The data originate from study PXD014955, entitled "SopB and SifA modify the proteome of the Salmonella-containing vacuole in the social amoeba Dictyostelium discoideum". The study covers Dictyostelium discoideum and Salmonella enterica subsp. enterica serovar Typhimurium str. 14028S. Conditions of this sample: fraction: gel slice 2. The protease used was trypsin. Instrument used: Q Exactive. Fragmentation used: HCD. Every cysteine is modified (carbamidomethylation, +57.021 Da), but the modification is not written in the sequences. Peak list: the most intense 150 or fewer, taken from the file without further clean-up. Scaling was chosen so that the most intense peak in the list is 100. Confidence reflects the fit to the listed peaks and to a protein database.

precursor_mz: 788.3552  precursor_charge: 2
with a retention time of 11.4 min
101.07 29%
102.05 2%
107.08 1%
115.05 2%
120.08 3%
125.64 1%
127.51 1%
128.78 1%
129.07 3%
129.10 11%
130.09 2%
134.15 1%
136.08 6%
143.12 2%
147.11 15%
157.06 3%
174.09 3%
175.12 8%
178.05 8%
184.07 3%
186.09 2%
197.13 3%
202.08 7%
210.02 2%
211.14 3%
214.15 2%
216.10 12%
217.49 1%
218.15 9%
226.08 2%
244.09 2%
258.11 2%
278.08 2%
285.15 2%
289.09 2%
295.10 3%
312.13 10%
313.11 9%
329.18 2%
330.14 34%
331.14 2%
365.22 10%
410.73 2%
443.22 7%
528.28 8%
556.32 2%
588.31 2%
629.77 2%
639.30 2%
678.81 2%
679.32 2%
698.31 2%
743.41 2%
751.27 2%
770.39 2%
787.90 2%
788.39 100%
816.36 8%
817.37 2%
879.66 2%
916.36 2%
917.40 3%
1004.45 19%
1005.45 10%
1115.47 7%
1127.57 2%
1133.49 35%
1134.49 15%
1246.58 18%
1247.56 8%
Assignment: NSQIESTCQYFAK
Certainty: 99%
Next best: n/a
PTMs: only the fixed ones
Molecular formula: C67H102N18O24S
Theoretical neutral mass: 1574.7035 Da
Mass error: -4.9 ppm
Bond coverage: 9 of 12
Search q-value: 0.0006
From protein: Uncharacterized protein (DDB_G0267496, Q55GV6)
Position in protein: 419-431
Species: Dictyostelium discoideum
Neutral mass: 1574.696 Da
Interpreted peaks: Imm-Q = 101.07; Imm-E = 102.05; Imm-F = 120.08; y1-H2O = 129.10; y1-NH3 = 130.09; Imm-Y = 136.08; y1 = 147.11; a2 = 174.09; b2-H2O = 184.07; b2 = 202.08; internal-SQ = 216.10; y2 = 218.15; internal-CQ = 289.09; b3-H2O = 312.13; b3-NH3 = 313.11; internal-SQI = 329.18; b3 = 330.14; b3 isotope = 331.14; y3 = 365.22; b4 = 443.22; y4 = 528.28; y11-H2O²⁺ = 678.81; y11-H2O²⁺ isotope = 679.32; y6 = 816.36; y8 = 1004.45; y8 isotope = 1005.45; y9-H2O = 1115.47; y9 = 1133.49; y9 isotope = 1134.49; y10 = 1246.58